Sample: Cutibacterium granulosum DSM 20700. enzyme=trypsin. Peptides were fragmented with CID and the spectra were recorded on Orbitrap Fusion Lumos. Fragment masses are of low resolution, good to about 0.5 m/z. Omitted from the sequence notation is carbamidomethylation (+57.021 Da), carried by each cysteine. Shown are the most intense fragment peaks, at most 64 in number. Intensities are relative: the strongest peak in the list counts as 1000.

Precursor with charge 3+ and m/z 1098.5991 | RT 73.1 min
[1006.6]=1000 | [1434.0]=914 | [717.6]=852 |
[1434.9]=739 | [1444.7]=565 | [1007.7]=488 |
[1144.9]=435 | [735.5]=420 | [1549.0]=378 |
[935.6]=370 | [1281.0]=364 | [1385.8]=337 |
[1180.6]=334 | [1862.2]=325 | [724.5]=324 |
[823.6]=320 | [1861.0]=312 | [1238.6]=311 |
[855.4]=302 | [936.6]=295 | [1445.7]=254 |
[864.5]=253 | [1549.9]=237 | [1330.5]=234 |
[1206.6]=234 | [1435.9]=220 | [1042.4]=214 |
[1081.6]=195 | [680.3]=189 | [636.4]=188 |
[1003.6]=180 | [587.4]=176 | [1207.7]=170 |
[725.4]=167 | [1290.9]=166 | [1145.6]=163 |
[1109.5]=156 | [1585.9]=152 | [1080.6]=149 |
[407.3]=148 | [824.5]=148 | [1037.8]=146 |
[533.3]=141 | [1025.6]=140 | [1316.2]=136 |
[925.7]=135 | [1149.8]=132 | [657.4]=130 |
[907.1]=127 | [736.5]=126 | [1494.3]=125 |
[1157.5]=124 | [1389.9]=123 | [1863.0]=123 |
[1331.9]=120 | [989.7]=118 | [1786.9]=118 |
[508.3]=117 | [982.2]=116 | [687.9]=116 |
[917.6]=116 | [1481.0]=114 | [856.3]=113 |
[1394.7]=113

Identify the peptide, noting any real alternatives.
GIHVTQVEAAPEVLSTLDPELGTLVHAELVR (99%)

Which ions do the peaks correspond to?
mz,ion
407.3,b4
508.3,b5
587.4,y5
636.4,b6
717.6,y13(2+)
724.5,y6
725.4,y6 iso1
735.5,b7
736.5,b7 iso1
823.6,y7
824.5,y7 iso1
864.5,b8
925.7,y17(2+)
935.6,b9
936.6,y8
982.2,y18(2+)
1006.6,b10
1007.7,b10 iso1
1037.8,y9
1144.9,y21(2+)
1180.6,y22(2+)
1331.9,b13
1389.9,b27(2+)
1434.0,y13
1434.9,y13 iso1
1444.7,y27(2+) or b14
1494.3,y28(2+)
1549.0,y14
1549.9,y14 iso1
1861.0,b18
1862.2,b18 iso1